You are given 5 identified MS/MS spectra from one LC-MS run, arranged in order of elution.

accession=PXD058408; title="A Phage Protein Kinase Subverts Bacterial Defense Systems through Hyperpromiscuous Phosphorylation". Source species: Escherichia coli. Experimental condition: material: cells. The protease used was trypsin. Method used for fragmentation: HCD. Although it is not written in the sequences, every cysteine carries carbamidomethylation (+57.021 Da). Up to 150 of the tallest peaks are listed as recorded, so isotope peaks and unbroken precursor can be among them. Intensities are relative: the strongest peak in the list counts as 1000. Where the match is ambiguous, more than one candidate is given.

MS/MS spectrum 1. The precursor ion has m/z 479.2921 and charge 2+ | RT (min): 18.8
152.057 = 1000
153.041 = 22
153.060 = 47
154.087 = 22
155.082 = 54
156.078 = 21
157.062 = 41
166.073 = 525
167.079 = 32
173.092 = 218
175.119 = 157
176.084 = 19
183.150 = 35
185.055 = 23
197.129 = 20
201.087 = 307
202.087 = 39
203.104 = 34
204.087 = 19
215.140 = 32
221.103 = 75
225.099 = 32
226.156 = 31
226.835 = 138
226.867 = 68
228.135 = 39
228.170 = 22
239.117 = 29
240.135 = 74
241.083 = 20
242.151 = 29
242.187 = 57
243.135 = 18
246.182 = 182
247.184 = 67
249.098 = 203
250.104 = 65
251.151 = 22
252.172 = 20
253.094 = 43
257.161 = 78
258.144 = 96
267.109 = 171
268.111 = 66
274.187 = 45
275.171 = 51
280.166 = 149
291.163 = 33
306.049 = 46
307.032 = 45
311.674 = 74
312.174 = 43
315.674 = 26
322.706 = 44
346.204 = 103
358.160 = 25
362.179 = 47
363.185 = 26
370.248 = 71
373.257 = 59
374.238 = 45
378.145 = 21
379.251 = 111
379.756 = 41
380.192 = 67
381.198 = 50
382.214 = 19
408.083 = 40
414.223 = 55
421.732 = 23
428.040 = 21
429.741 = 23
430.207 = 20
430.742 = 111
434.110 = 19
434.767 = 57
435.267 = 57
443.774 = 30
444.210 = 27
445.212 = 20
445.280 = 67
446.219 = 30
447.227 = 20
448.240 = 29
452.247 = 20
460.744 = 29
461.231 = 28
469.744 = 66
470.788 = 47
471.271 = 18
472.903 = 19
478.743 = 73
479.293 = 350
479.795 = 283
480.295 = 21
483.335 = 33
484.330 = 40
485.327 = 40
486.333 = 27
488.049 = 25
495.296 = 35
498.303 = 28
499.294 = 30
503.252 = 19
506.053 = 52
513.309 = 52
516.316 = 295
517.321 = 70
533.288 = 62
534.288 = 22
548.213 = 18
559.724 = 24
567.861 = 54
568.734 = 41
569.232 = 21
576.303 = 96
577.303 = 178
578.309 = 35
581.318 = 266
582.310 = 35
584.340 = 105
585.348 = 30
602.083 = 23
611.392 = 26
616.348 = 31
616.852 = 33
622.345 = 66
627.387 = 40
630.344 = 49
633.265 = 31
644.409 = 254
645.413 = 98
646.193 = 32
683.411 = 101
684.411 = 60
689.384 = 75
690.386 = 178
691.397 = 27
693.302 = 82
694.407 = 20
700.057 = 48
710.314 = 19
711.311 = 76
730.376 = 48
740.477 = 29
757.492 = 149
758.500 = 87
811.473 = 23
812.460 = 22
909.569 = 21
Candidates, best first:
#1 AEIKAAVQK (99%)
Molecular formula: C42H76N12O13
Matched intensity: 32%
Bond coverage: 8 of 8
Organism: Escherichia coli
Assigned peaks:
479.29	precursor++
201.09	b2+
516.32	y5+
479.80	precursor++ M+1
644.41	y6+
173.09	a2+
757.49	y7+
379.25	y7++
584.34	b6+
683.41	b7+
645.41	y6+ M+1
258.14	y2-NH3+
758.50	y7+ M+1
257.16	y2-H2O+
370.25	int. KAAV
517.32	y5+ M+1
445.28	y4+
684.41	b7+ M+1
434.77	y8-H2O++
435.27	y8-H2O++ M+1
513.31	b5+
275.17	y2+
374.24	y3+
322.71	y6++
379.76	y7++ M+1
627.39	y6-NH3+
495.30	b5-H2O+
443.77	y8++
499.29	y5-NH3+
585.35	b6+ M+1
242.15	int. AAV
740.48	y7-NH3+
811.47	b8+
480.30	precursor++ M+2
Apparently also in the isolation window: EHLGTGDVK/2 at m/z 478.24, with y2+ 246.18, b2+ 267.11, b3+ 380.19, y6+ 576.30, y7+ 689.38, b7+ 710.31

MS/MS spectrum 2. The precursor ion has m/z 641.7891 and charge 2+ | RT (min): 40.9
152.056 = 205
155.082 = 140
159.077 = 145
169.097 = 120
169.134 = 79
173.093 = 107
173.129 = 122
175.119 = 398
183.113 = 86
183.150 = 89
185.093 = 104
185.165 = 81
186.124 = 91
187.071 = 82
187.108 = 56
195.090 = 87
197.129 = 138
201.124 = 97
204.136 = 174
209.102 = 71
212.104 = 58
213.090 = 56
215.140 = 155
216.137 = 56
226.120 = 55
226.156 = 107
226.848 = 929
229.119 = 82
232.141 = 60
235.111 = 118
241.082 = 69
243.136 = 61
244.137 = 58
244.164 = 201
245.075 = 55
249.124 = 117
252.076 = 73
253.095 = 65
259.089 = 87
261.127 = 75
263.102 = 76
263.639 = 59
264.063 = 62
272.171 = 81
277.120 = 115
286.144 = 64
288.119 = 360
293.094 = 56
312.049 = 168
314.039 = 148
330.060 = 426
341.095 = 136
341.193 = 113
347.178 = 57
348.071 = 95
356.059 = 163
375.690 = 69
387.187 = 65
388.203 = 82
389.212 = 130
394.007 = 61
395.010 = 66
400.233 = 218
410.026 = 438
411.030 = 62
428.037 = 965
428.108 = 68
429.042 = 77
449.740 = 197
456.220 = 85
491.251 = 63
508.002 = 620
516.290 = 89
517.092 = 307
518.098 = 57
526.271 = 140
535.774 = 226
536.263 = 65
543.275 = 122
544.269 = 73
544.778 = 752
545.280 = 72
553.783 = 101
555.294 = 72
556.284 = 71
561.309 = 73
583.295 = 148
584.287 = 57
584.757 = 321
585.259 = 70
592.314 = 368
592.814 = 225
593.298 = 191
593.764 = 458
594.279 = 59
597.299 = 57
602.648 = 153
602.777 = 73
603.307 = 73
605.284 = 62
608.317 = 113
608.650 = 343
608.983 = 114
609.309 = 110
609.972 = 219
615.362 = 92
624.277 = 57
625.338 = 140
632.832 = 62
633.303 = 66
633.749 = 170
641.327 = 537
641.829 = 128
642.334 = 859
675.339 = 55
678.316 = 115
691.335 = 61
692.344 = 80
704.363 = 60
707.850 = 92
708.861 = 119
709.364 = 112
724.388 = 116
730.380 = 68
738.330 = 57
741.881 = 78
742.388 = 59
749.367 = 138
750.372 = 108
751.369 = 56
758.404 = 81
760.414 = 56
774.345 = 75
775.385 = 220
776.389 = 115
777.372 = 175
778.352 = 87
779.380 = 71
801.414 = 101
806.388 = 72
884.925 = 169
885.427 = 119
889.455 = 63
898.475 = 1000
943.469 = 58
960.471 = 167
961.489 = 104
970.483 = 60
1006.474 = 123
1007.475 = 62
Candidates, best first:
#1 FEAEQYDPQR (90%)
Molecular formula: C56H79N15O20
Matched intensity: 5%
Bond coverage: 5 of 9
Organism: Escherichia coli
Assigned peaks:
175.12	y1+
400.23	y3+
1006.47	y8+
249.12	a2+
678.32	y5+
277.12	b2+
806.39	y6+
1007.48	y8+ M+1

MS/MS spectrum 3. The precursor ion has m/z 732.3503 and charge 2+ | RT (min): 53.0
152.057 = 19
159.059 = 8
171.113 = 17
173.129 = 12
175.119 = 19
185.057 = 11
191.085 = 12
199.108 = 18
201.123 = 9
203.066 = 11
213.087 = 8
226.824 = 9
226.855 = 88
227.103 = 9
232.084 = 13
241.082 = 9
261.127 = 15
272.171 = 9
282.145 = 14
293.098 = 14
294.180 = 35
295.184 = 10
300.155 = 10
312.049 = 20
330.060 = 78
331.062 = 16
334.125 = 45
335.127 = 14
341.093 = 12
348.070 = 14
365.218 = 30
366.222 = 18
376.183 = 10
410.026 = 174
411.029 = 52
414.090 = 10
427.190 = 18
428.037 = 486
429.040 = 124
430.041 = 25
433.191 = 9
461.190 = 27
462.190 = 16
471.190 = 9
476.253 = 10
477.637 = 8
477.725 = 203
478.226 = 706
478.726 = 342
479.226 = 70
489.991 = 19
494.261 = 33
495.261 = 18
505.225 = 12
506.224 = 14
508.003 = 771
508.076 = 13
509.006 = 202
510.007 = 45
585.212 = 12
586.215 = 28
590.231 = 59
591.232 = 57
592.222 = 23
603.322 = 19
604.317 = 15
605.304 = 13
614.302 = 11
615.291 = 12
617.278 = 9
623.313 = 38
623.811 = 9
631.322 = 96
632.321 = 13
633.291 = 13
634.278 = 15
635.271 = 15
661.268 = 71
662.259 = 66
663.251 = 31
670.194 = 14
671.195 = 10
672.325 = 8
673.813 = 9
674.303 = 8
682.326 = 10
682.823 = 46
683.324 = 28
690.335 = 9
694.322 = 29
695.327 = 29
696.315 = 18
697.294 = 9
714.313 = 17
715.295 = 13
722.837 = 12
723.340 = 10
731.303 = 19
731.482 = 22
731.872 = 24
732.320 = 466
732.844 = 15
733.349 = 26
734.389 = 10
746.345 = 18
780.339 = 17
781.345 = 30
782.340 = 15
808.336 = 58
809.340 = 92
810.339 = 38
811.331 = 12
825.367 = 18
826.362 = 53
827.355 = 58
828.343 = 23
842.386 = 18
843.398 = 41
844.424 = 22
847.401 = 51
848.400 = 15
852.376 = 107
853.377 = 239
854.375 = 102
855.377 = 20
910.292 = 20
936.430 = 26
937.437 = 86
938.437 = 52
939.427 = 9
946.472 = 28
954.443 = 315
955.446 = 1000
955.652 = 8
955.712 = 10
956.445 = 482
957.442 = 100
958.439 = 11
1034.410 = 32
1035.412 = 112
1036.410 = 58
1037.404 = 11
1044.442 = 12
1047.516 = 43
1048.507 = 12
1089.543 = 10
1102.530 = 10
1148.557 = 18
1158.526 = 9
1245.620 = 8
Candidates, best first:
#1 MSPTTVTDPMQQK (90%)
Molecular formula: C60H102N16O22S2
Matched intensity: 4%
Bond coverage: 7 of 12
Organism: Escherichia coli
Assigned peaks:
631.32	y5+
847.40	y7+
1047.52	y9+
623.31	y11++
946.47	y8+
1148.56	y10+
746.35	y6+
848.40	y7+ M+1
632.32	y5+ M+1
191.09	a2+
614.30	y5-NH3+
623.81	y11++ M+1
1245.62	y11+

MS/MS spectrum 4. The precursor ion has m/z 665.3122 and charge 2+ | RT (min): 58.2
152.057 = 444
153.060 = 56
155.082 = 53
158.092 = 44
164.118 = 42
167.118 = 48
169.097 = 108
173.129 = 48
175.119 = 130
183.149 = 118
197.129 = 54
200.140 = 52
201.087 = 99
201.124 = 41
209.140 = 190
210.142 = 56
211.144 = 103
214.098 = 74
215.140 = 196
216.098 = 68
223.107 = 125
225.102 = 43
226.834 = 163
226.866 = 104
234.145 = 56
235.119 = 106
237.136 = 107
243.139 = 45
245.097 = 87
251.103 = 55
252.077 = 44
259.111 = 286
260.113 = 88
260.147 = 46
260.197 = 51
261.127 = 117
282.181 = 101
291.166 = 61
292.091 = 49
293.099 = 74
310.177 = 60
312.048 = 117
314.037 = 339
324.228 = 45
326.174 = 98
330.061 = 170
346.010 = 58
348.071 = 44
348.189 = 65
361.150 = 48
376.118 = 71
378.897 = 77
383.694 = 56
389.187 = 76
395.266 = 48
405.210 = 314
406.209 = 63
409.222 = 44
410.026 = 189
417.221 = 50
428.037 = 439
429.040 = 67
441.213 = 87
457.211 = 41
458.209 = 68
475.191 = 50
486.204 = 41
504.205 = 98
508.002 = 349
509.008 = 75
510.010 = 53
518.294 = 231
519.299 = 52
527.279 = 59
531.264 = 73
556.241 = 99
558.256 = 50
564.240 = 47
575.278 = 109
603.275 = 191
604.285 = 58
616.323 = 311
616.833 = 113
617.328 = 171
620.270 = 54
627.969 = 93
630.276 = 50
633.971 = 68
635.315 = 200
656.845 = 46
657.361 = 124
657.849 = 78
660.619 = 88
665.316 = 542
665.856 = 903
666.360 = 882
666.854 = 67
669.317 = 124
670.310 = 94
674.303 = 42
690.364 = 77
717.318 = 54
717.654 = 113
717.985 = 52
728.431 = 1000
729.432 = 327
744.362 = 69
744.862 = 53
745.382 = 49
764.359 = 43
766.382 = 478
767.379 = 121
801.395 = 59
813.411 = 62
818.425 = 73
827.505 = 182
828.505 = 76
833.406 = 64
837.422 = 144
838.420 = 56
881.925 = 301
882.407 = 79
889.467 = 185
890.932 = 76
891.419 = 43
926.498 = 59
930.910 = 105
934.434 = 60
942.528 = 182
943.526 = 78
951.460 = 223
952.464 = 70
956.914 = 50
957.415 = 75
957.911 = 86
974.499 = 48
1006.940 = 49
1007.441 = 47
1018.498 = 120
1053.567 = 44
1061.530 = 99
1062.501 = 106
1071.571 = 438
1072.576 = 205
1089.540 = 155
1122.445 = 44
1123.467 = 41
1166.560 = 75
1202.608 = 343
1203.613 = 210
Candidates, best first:
#1 YSQNAPLDMYK (90%)
Molecular formula: C59H88N14O19S
Matched intensity: 15%
Bond coverage: 9 of 10
Organism: Escherichia coli
Assigned peaks:
665.32	precursor++
766.38	y6+
951.46	y8+
837.42	y7+
223.11	a2+
669.32	y5+
767.38	y6+ M+1
575.28	y10-NH3++
1062.50	y9-NH3+
1061.53	y9-H2O+
556.24	y4+
441.21	y3+
1166.56	y10+
531.26	y9-H2O++
952.46	y8+ M+1
310.18	y2+
934.43	y8-NH3+
838.42	y7+ M+1
383.69	y6++
251.10	b2+
475.19	b4-H2O+
361.15	b3-H2O+
564.24	b5+

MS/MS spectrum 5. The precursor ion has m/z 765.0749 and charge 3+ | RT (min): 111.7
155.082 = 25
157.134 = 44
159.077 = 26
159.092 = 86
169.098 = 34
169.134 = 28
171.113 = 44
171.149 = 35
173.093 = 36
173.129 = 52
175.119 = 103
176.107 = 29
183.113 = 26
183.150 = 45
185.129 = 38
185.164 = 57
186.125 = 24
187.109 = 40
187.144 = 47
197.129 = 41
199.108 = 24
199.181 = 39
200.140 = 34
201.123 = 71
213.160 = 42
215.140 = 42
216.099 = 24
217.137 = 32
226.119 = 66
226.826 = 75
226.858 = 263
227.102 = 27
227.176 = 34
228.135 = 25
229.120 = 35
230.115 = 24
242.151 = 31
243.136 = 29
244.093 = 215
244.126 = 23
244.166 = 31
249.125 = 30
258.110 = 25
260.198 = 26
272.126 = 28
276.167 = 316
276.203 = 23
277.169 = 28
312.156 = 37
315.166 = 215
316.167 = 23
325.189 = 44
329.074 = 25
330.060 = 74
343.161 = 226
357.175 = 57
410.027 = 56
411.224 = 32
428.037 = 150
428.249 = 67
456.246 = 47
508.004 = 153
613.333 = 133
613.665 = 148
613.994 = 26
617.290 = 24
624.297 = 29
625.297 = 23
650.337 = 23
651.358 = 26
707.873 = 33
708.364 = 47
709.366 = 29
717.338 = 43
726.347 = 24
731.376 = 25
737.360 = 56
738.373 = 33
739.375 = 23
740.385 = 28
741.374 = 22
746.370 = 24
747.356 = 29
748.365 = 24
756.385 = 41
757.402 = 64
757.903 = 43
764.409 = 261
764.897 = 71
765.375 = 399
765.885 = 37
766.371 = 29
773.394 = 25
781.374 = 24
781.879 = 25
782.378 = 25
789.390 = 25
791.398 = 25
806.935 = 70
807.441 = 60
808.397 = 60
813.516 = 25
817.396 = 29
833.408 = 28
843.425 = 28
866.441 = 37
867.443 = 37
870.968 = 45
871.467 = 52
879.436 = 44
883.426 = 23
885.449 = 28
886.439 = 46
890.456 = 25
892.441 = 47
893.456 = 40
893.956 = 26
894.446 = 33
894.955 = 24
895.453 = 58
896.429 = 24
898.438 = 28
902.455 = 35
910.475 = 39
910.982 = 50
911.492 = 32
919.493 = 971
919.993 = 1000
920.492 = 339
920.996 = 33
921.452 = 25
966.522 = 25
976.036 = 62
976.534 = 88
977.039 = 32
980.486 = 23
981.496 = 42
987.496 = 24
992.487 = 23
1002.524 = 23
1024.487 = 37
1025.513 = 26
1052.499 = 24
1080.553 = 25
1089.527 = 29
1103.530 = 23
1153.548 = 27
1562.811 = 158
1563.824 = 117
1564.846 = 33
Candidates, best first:
#1 AGDVIPQVVNVVLSERPEDTR (99%)
Molecular formula: C98H165N29O34
Matched intensity: 44%
Bond coverage: 11 of 20
Organism: Escherichia coli
Assigned peaks:
919.99	y16++ M+1
919.49	y16++
920.49	y16++ M+2
276.17	y2+
343.16	b4+
315.17	a4+
244.09	b3+
175.12	y1+
976.53	y17++ M+1
806.94	y14++
428.25	a5+
757.40	y13++
976.04	y17++
807.44	y14++ M+1
871.47	y15++ M+1
910.98	y16-NH3++
456.25	b5+
870.97	y15++
325.19	int. PQV
757.90	y13++ M+1
707.87	y12++
921.00	y16++ M+3
977.04	y17++ M+2
911.49	y16-NH3++ M+1
277.17	y2+ M+1
272.13	int. GDV
773.39	y6+
216.10	a3+
617.29	y5+
316.17	a4+ M+1